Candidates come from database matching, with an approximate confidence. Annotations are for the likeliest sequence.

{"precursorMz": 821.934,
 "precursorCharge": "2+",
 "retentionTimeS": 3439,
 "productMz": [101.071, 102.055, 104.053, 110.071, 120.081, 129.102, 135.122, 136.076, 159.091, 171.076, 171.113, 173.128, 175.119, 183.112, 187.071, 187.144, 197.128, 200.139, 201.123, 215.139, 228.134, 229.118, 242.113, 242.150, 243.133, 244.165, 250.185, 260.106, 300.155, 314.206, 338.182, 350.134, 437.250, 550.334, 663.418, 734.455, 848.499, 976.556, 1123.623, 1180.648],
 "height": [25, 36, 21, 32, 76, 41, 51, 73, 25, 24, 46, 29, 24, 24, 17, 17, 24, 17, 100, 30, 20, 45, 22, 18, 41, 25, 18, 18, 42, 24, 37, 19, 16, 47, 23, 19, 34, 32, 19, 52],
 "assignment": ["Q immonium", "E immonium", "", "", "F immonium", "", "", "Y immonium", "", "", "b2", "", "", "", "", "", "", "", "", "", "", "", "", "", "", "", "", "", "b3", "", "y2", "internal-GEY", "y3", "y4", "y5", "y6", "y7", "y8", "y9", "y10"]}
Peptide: LGEYGFQNAILVRY, 75%; or LGEYGFQNALIVRY, 20%

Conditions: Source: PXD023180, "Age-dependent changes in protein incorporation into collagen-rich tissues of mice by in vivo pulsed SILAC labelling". This sample is of Mus musculus origin. Conditions of this sample: treatment: pulsed SILAC heavy lysine diet. The sample was digested using trypsin. The fragments were produced by HCD.